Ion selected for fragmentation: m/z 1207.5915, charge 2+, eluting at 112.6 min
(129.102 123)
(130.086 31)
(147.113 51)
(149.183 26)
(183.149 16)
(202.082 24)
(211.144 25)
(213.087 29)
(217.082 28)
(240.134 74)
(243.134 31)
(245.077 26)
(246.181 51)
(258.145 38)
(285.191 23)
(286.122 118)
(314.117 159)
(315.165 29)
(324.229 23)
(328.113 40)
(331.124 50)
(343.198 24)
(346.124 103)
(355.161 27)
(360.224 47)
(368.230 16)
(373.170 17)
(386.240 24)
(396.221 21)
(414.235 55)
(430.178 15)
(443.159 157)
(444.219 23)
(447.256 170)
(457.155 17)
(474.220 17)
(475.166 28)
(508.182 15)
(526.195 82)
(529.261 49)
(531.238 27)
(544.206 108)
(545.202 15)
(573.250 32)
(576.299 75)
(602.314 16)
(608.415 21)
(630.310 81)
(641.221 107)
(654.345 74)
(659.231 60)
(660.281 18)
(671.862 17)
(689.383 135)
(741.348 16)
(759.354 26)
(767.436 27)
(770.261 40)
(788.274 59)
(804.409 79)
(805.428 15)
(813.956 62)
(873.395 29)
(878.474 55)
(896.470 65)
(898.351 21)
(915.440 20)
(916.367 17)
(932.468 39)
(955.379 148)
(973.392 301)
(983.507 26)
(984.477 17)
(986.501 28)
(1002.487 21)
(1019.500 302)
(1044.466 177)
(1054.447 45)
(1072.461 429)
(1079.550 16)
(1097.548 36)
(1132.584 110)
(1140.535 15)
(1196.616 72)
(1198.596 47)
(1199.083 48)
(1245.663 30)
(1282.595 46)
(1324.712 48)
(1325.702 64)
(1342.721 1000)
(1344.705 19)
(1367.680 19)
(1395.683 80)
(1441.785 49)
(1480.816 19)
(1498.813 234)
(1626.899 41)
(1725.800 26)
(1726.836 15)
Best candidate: C[Pyro-carbamidomethyl]GIETDEKGVPLISQDLESNVK
Confidence in the match: 70%
Observed mass: 2413.168 Da
Peak annotations: 129.10 = y1-H2O+ | 130.09 = y1-NH3+ | 147.11 = y1+ | 183.15 = int(PL-CO) | 202.08 = int(SN) | 211.14 = int(PL) | 217.08 = int(TD) | 240.13 = int(EK-H2O) | 243.13 = int(IE) | 245.08 = int(DE) | 246.18 = y2+ | 258.15 = int(EK) | 285.19 = int(KGV) | 286.12 = a3+ | 314.12 = b3+ | 315.17 = int(EKG) | 324.23 = int(PLI) | 328.11 = int(ETD-H2O) | 331.12 = int(SQD) | 343.20 = y3-NH3+ | 346.12 = int(ETD) | 355.16 = int(DEK-H2O) | 360.22 = y3+ | 373.17 = int(DEK) | 414.24 = int(EKGV) | 443.16 = b4+ | 447.26 = y4+ | 474.22 = int(TDEK) | 475.17 = int(ETDE) | 526.20 = b5-H2O+ | 544.21 = b5+ | 576.30 = y5+ | 641.22 = b6-H2O+ | 654.35 = int(PLISQD) | 659.23 = b6+ | 671.86 = y12++ | 689.38 = y6+ | 770.26 = b7-H2O+ | 788.27 = b7+ | 804.41 = y7+ | 813.96 = y15++ | 878.47 = y16++ | 915.44 = y8-NH3+ | 916.37 = b8+ | 932.47 = y8+ | 955.38 = b9-H2O+ | 973.39 = b9+ | 1019.50 = y9+ | 1044.47 = a10+ | 1054.45 = b10-H2O+ | 1072.46 = b10+ | 1132.58 = y10+ | 1198.60 = p-H2O++ | 1199.08 = p-NH3++ | 1245.66 = y11+ | 1282.60 = b12+ | 1324.71 = y12-H2O+ | 1325.70 = y12-NH3+ | 1342.72 = y12+ | 1367.68 = a13+ | 1395.68 = b13+ | 1441.79 = y13+ | 1498.81 = y14+ | 1626.90 = y15+ | 1725.80 = b16+

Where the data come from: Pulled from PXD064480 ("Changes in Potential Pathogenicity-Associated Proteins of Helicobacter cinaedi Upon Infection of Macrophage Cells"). Sample organism: Helicobacter cinaedi CCUG 18818 = ATCC BAA-847. Proteolytic enzyme: trypsin. Data acquired on Q Exactive HF.